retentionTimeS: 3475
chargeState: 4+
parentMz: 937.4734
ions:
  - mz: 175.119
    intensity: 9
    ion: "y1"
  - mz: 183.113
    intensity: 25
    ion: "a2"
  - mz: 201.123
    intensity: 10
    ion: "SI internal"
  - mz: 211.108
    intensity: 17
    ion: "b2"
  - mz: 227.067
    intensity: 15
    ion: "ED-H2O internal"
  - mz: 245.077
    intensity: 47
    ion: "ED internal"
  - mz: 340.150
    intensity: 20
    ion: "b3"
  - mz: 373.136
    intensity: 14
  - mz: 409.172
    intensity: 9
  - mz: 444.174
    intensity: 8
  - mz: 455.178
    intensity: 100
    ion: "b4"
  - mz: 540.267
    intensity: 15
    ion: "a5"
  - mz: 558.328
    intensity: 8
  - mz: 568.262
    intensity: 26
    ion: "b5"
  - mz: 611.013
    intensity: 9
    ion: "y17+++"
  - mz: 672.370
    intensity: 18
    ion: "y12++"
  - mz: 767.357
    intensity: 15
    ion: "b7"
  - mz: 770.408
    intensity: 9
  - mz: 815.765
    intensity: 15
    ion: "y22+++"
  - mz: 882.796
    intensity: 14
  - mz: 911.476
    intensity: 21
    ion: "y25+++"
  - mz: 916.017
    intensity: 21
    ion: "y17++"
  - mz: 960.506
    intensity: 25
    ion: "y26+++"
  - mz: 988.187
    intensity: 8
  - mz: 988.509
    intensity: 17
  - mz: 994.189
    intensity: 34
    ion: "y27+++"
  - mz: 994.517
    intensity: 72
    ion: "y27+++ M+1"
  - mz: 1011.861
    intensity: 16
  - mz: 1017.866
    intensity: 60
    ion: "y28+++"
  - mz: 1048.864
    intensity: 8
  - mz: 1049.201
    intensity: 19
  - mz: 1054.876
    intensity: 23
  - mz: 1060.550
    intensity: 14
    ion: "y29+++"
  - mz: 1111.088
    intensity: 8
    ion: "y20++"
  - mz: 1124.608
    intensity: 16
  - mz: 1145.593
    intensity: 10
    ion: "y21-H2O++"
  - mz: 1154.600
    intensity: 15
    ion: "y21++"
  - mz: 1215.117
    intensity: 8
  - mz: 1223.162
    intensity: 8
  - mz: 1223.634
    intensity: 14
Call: (pyro)-QVEDLQATFSSIHSFQDLSSSILAQSRERVASAR
Assignment confidence: 90%
Chemical formula: C160H256N48O56
Intensity explained: 76%
Cleavages seen: 14 of 33
Source protein: Perilipin-3 (PLIN3, O60664)
Taxon: Homo sapiens

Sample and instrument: Sample species: Homo sapiens. Digestion was done with trypsin. The peptide ions were fragmented by HCD.